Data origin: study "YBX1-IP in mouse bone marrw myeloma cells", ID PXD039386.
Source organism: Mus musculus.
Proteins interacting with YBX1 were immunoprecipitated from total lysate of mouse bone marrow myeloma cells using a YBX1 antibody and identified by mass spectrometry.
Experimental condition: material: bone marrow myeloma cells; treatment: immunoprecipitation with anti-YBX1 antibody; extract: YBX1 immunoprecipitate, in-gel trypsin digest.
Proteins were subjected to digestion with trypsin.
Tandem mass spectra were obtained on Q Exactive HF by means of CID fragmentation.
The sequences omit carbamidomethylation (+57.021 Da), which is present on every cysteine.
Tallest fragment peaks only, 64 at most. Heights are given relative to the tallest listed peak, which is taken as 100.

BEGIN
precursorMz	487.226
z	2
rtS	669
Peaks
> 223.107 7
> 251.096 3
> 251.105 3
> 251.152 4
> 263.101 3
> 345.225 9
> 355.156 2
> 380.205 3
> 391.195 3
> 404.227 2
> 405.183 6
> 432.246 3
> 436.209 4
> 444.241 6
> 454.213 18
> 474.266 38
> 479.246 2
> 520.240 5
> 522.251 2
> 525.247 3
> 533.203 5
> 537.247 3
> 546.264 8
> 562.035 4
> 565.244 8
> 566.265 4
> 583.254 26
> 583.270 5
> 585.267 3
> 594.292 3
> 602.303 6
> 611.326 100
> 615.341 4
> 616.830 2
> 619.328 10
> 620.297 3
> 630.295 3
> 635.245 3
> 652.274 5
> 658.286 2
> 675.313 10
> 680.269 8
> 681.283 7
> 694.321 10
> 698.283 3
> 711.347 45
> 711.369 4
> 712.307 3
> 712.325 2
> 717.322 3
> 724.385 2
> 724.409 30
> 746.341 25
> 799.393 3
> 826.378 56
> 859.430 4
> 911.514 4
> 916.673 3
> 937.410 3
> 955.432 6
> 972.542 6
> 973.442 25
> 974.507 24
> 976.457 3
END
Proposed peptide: FDKECFK
Estimated probability: 0.98
Elemental formula: C44H64N10O13S | Calculated monoisotopic mass: 972.4375 Da | Backbone bonds with an ion: 5 of 6 | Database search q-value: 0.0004 | Protein match: Focal adhesion kinase 1 (Ptk2, P34152) | Position in protein: 253-259 | Neutral mass: 972.437 Da
Peak identities:
263.101	b2
391.195	b3
405.183	y6-NH3++
454.213	y3
520.240	b4
533.203	internal-DKEC
565.244	y4-H2O
583.254	y4
652.274	a5
680.269	b5
694.321	y5-NH3
711.347	y5
826.378	y6
973.442	p